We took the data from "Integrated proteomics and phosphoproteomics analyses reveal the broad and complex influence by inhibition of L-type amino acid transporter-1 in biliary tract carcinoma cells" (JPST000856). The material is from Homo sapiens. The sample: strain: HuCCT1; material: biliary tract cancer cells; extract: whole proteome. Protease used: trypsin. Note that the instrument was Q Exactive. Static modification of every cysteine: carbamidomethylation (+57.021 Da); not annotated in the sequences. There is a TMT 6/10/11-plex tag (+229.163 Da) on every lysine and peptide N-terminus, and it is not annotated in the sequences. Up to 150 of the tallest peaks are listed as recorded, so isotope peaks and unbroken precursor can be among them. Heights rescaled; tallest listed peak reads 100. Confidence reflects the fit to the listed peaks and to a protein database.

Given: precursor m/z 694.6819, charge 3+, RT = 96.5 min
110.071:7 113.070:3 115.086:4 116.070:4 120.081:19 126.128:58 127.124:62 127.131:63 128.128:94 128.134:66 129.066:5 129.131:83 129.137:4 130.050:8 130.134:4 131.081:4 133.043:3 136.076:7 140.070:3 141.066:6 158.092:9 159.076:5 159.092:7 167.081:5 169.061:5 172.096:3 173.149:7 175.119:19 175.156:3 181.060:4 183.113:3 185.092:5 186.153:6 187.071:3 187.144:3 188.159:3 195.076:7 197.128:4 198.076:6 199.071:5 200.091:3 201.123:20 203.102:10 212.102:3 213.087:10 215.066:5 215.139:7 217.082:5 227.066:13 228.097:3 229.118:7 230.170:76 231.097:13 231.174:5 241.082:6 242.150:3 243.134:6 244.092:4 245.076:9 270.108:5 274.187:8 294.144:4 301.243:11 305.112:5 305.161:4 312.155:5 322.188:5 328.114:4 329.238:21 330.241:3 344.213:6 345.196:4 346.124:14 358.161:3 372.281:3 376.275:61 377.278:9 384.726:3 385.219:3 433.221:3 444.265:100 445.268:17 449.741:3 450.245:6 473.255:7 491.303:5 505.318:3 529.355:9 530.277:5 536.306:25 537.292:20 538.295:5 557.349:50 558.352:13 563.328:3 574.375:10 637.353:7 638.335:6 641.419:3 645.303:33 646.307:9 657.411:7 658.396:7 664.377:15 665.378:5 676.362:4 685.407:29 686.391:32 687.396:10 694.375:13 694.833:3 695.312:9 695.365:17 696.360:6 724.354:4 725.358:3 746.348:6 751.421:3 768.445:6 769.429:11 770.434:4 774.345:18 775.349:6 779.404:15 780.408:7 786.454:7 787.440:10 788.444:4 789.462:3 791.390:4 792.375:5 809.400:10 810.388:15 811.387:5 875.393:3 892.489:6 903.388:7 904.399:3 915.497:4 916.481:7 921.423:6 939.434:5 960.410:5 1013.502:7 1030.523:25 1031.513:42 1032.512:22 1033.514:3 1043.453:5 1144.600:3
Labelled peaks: 126.128 tag reporter; 127.124 tag reporter; 127.131 tag reporter; 128.128 tag reporter; 128.134 tag reporter; 129.131 tag reporter; 129.137 tag reporter; 130.134 tag reporter; 133.043 immonium C(cam); 230.170 tag ion; 231.174 tag ion M+1; 301.243 a1+; 328.114 int. TED-H2O; 329.238 b1+; 330.241 b1+ M+1; 346.124 int. TED; 358.161 int. DIQ[Deamidated]; 376.275 y1+; 377.278 y1+ M+1; 444.265 b2+; 445.268 b2+ M+1; 529.355 a3+; 536.306 y2+; 557.349 b3+; 558.352 b3+ M+1; 637.353 y3+; 658.396 a4+; 676.362 y4-H2O+; 686.391 b4+; 687.396 b4+ M+1; 769.429 b5-H2O+; 770.434 b5-H2O+ M+1; 787.440 b5+; 788.444 b5+ M+1; 791.390 y5-H2O+; 792.375 y5-NH3+; 809.400 y5+; 916.481 b6+; 921.423 y6-NH3+; 1013.502 b7-H2O+; 1031.513 b7+; 1032.512 b7+ M+1; 1033.514 b7+ M+2; 1144.600 b8+
Top candidate: VDIQ[Deamidated]TEDLEDGTCK
Chance of being right: 30%
Also possible: none